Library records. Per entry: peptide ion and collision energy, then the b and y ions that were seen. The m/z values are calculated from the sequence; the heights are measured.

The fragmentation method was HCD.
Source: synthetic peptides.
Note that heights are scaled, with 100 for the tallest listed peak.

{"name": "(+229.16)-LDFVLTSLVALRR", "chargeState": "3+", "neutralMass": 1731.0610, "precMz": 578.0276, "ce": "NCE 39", "mz": [175.119, 258.174, 307.708, 343.254, 364.250, 407.767, 444.304, 458.281, 514.832, 515.341, 564.367, 605.350, 614.410, 637.901, 695.414, 704.418, 727.494, 779.482, 814.526, 817.502, 915.573, 918.550, 1005.582], "intensity": [75, 6, 12, 12, 12, 12, 6, 50, 6, 25, 6, 69, 19, 25, 19, 100, 6, 31, 12, 31, 12, 6, 6], "assignment": ["y1", "y4++", "y5++", "b1", "y6++", "y7++", "y3", "b2", "y9++", "y4", "y10++", "b3", "y5", "y11++", "y12++", "b4", "y6", "b12++", "y7", "b5", "y8", "b6", "b7"]}

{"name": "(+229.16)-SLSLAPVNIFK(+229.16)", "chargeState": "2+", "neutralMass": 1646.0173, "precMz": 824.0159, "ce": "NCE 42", "mz": [317.202, 376.276, 430.286, 517.318, 523.344, 630.402, 636.428, 701.440, 750.471, 798.492, 849.540, 897.561, 946.592, 1011.604, 1017.629, 1124.688, 1130.714, 1217.745], "intensity": [54, 44, 37, 100, 45, 65, 13, 64, 17, 3, 4, 5, 27, 8, 9, 2, 2, 3], "assignment": ["b1", "y1", "b2", "b3", "y2", "b4", "y3", "b5", "y4", "b6", "y5", "b7", "y6", "b8", "y7", "b9", "y8", "y9"]}

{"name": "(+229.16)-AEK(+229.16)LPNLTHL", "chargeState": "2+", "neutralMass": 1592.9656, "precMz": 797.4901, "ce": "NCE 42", "mz": [269.161, 301.207, 370.208, 430.250, 483.293, 499.326, 556.347, 597.336, 612.889, 663.413, 694.388, 731.943, 787.508, 807.472, 900.592, 1111.688, 1224.772, 1325.819], "intensity": [67, 17, 14, 24, 2, 5, 100, 2, 26, 12, 11, 3, 44, 2, 30, 16, 6, 2], "assignment": ["y2", "b1", "y3", "b2", "y4", "b5++", "b6++", "y5", "b7++", "b8++", "y6", "b9++", "b3", "y7", "b4", "b6", "b7", "b8"]}

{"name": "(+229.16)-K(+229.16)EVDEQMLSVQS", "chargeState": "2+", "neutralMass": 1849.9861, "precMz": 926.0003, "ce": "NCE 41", "mz": [106.050, 234.108, 587.428, 594.337, 659.857, 815.539, 930.566, 1059.609, 1187.667, 1318.708], "intensity": [4, 5, 11, 100, 22, 4, 24, 12, 12, 2], "assignment": ["y1", "y2", "b1", "b6++", "b7++", "b3", "b4", "b5", "b6", "b7"]}

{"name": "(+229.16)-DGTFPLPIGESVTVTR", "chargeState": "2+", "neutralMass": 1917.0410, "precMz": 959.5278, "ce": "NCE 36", "mz": [175.119, 276.167, 345.197, 375.235, 402.219, 476.283, 503.266, 529.796, 575.351, 650.335, 662.383, 708.398, 747.387, 791.426, 848.447, 860.472, 957.524, 961.531, 1058.584, 1070.608, 1127.630, 1171.668, 1256.672, 1268.721, 1343.704, 1415.789, 1442.773, 1516.837, 1543.821, 1573.858, 1743.937], "intensity": [20, 6, 33, 4, 15, 8, 64, 3, 3, 84, 24, 1, 16, 4, 18, 64, 1, 6, 73, 11, 4, 11, 8, 100, 5, 18, 3, 6, 2, 28, 5], "assignment": ["y1", "y2", "b1", "y3", "b2", "y4", "b3", "y10++", "y5", "b4", "y6", "y13++", "b5", "y7", "y8", "b6", "b7", "y9", "y10", "b8", "b9", "y11", "b10", "y12", "b11", "y13", "b12", "y14", "b13", "y15", "b15"]}